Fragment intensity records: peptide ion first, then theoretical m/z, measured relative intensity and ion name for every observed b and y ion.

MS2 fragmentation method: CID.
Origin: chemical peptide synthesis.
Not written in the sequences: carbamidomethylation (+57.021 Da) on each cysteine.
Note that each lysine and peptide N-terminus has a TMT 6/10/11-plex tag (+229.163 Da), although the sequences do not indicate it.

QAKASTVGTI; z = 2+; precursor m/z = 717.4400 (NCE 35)
233.150 1 y2
358.229 8 b1
429.266 14 b2
472.800 21 b5(2+)
523.324 78 b6(2+)
572.858 100 b7(2+)
577.319 1 y6
601.369 79 b8(2+)
648.356 1 y7
651.893 94 b9(2+)
786.524 5 b3
857.561 6 b4
944.593 5 b5
1005.614 5 y8
1045.641 4 b6
1076.651 10 y9
1144.709 2 b7
1201.730 1 b8

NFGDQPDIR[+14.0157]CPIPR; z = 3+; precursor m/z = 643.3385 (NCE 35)
272.172 2 y2
344.213 2 b1
463.274 100 y7(2+)
482.309 4 y4
491.282 1 b2
520.787 5 y8(2+)
548.303 1 b3
569.313 2 y9(2+)
633.343 28 y10(2+)
663.330 34 b4
719.367 1 y12(2+)
723.854 1 b10(2+)
791.389 6 b5
792.901 3 y13(2+)
828.922 7 b12(2+)
877.448 3 b13(2+)
925.540 1 y7
1003.468 39 b7

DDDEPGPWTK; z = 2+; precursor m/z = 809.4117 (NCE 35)
345.197 7 b1
376.276 12 y1
460.224 22 b2
477.323 13 y2
575.251 100 b3
663.403 2 y3
704.294 62 b4
760.456 15 y4
817.477 11 y5
858.368 8 b6
914.530 94 y6
1043.572 48 y7
1141.500 7 b8
1158.599 21 y8
1242.548 5 b9
1273.626 8 y9

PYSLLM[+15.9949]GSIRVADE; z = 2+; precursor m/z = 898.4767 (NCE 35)
490.286 4 b2
577.318 4 b3
589.294 3 y5
653.837 3 y12(2+)
682.384 6 b10(2+)
690.402 9 b4
702.378 4 y6
731.918 6 b11(2+)
735.369 7 y13(2+)
767.437 10 b12(2+)
789.410 7 y7
803.486 12 b5
824.950 100 b13(2+)
846.432 7 y8
950.522 3 b6
993.467 3 y9
1094.575 1 b8
1106.551 3 y10
1207.659 1 b9
1306.667 1 y12

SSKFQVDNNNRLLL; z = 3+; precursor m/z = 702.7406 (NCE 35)
317.202 1 b1
381.250 4 b3(2+)
454.784 6 b4(2+)
514.371 2 y4
518.813 25 b5(2+)
568.347 15 b6(2+)
625.861 100 b7(2+)
628.414 3 y5
682.882 9 b8(2+)
739.904 9 b9(2+)
742.457 3 y6
796.925 7 b10(2+)
851.994 4 y12(2+)
856.500 41 y7
874.976 2 b11(2+)
895.510 9 y13(2+)
908.561 2 b4
931.518 4 b12(2+)
971.527 9 y8
988.060 2 b13(2+)
1036.619 1 b5
1070.595 5 y9
1198.654 2 y10
1345.722 2 y11

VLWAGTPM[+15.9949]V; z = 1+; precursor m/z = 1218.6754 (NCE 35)
362.174 2 y3
442.323 10 b2
628.402 23 b3
699.439 31 b4
756.461 23 b5
777.360 3 y7
857.508 100 b6
890.444 3 y8
1101.596 7 b8

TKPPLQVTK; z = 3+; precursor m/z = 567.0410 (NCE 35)
331.218 30 b1
344.742 31 b2(2+)
376.276 27 y1
393.268 9 b3(2+)
441.794 4 b4(2+)
457.797 3 y6(2+)
477.323 54 y2
498.336 100 b5(2+)
506.324 51 y7(2+)
562.366 33 b6(2+)
576.392 42 y3
611.900 42 b7(2+)
662.424 16 b8(2+)
684.953 21 y8(2+)
688.476 30 b2
704.450 49 y4
785.529 1 b3
817.534 4 y5
914.587 10 y6
995.665 6 b5
1011.640 42 y7
1123.724 3 b6

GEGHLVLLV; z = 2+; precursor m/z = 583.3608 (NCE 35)
305.661 3 b4(2+)
344.254 1 y3
362.203 11 b5(2+)
411.737 36 b6(2+)
468.279 100 b7(2+)
524.821 49 b8(2+)
610.315 2 b4
723.399 3 b5
822.467 7 b6
935.551 1 b7

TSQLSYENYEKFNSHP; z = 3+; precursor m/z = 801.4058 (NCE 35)
301.140 5 y5(2+)
331.218 2 b1
418.250 1 b2
454.204 2 y4
479.769 2 y6(2+)
544.290 1 y7(2+)
546.308 8 b3
601.273 6 y5
625.822 6 y8(2+)
659.393 13 b4
682.843 7 y9(2+)
746.425 17 b5
747.365 45 y10(2+)
828.896 2 y11(2+)
872.412 2 y12(2+)
901.472 42 b11(2+)
909.488 10 b6
928.954 2 y13(2+)
958.531 3 y6
975.006 20 b12(2+)
1032.028 60 b13(2+)
1036.500 3 y15(2+)
1038.531 15 b7
1075.544 100 b14(2+)
1087.573 5 y7
1144.073 7 b15(2+)
1152.573 10 b8
1250.637 1 y8
1315.637 2 b9
1444.679 7 b10

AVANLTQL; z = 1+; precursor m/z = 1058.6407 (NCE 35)
301.207 4 b1
400.276 24 b2
471.313 25 b3
585.356 68 b4
698.440 93 b5
758.441 2 y7
799.488 86 b6
927.546 100 b7

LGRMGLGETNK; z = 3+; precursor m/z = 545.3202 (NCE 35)
188.642 6 y1(2+)
245.663 2 y2(2+)
278.692 18 b3(2+)
296.187 3 y3(2+)
343.254 14 b1
344.212 3 b4(2+)
360.708 1 y4(2+)
372.723 10 b5(2+)
376.276 51 y1
400.276 6 b2
429.265 6 b6(2+)
445.761 2 y6(2+)
457.776 23 b7(2+)
474.272 6 y7(2+)
490.319 58 y2
522.297 57 b8(2+)
556.377 6 b3
572.821 9 b9(2+)
591.366 100 y3
617.842 3 y9(2+)
629.842 60 b10(2+)
646.353 41 y10(2+)
687.417 3 b4
720.409 19 y4
744.439 4 b5
777.430 38 y5
857.523 3 b6
890.514 4 y6
914.544 3 b7
947.536 6 y7
1043.587 7 b8
1078.576 7 y8
1144.635 1 b9
1258.677 2 b10

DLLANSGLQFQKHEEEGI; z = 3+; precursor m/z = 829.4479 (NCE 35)
345.197 8 b1
458.281 10 b2
535.788 5 y7(2+)
571.365 27 b3
599.817 3 y8(2+)
642.402 22 b4
673.351 8 y9(2+)
713.310 34 y6
737.380 5 y10(2+)
756.445 17 b5
793.922 5 y11(2+)
843.477 10 b6
865.949 12 y13(2+)
887.517 100 b12(2+)
900.499 41 b7
922.971 3 y14(2+)
956.046 34 b13(2+)
958.489 8 y15(2+)
1013.583 29 b8
1015.031 15 y16(2+)
1020.568 10 b14(2+)
1070.568 22 y7
1071.573 24 y17(2+)
1085.089 3 b15(2+)
1141.641 17 b9
1198.627 12 y8
1288.710 7 b10
1345.695 12 y9
1416.768 5 b11
1473.754 3 y10

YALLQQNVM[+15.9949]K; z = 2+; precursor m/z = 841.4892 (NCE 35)
376.276 33 y1
393.234 40 b1
464.271 61 b2
523.311 17 y2
577.355 91 b3
622.380 11 y3
690.439 100 b4
736.422 28 y4
818.497 78 b5
864.481 32 y5
946.556 35 b6
992.540 52 y6
1060.599 27 b7
1105.624 46 y7
1159.667 46 b8
1218.708 22 y8
1289.745 26 y9
1306.703 15 b9

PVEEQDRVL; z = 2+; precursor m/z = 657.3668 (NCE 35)
231.170 2 y2
387.271 48 y3
426.291 18 b2
494.259 1 y8(2+)
502.298 3 y4
542.285 100 b7(2+)
555.334 39 b3
591.819 26 b8(2+)
630.357 22 y5
684.377 29 b4
759.400 23 y6
812.435 16 b5
888.442 11 y7
927.462 68 b6
987.511 6 y8